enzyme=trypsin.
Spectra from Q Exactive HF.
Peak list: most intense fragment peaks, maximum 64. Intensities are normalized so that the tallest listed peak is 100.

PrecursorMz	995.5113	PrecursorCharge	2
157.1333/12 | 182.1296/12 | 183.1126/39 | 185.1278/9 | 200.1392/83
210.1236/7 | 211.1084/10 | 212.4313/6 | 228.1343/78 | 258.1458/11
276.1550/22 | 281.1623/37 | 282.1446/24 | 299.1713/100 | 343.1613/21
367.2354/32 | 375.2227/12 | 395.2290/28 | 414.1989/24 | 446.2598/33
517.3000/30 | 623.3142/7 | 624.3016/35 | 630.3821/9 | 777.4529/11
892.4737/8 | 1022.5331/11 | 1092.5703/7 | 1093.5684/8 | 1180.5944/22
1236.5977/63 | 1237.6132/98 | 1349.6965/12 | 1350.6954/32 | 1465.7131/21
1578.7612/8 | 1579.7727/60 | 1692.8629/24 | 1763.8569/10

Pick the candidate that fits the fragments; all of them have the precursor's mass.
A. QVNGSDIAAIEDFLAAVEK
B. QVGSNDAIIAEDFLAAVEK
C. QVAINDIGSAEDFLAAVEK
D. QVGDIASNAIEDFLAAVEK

Best fit: C

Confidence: confident
Fragment ions: 157.1333 = int AI-CO, 185.1278 = int AI, 200.1392 = a2, 210.1236 = b2-H2O, 211.1084 = b2-NH3, 228.1343 = b2, 258.1458 = y2-H2O, 276.1550 = y2, 281.1623 = b3-H2O, 282.1446 = b3-NH3, 299.1713 = b3, 343.1613 = int IND, 375.2227 = y3, 395.2290 = b4-NH3, 414.1989 = int AIND, 446.2598 = y4, 517.3000 = y5, 623.3142 = b6-H2O, 624.3016 = b6-NH3, 630.3821 = y6, 777.4529 = y7, 892.4737 = y8, 1092.5703 = y10, 1093.5684 = y10 iso1, 1236.5977 = y12, 1349.6965 = y13, 1578.7612 = y15